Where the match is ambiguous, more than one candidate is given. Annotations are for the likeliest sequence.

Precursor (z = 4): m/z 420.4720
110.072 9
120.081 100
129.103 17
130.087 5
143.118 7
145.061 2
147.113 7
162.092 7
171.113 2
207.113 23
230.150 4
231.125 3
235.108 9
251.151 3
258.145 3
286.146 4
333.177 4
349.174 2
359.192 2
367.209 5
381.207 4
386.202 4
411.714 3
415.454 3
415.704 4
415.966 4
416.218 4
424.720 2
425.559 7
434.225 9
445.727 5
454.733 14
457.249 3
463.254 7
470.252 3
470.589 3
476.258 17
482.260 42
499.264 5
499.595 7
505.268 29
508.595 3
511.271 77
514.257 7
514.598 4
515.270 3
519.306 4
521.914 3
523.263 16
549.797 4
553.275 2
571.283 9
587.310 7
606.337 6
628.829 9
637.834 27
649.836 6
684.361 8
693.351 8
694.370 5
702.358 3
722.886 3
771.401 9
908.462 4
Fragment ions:
mz,ion
147.11,y1 +K
333.18,y3 +GE
434.23,y4 +T
571.28,y5 +H
286.15,y5++
684.36,y6 +I
386.20,y7++ +S
523.26,y9++ +HH
349.17,y9+++
587.31,y10++ +K
637.83,y11++ +T
425.56,y11+++
694.37,y12++ +L
463.25,y12+++
722.89,y13++ +G
482.26,y13+++
511.27,y14+++ +S
235.11,b2 +FS
702.36,b13++
129.10,y1-H2O
130.09,y1-NH3
258.15,y2-H2O
553.28,y5-H2O
514.26,y9-H2O++
628.83,y11-H2O++
693.35,b13-H2O++
207.11,a2
415.97,prec-H2O++++
416.22,prec-NH3++++
143.12,internal GL-CO
145.06,internal SG
171.11,internal GL
230.15,internal TK
251.15,internal IH
359.19,internal SGLT
367.21,internal TKH
110.07,H immonium
120.08,F immonium
Best match: FSGLTKHHSIHTGEK
Reliability: very strong
Also possible: n/a
Mods: none; Intensity explained: 75%; Stretches of unproven order: none

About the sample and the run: Sample conditions: run type: standard. How were the ions fragmented? By HCD. Sample: chemically synthesised peptides.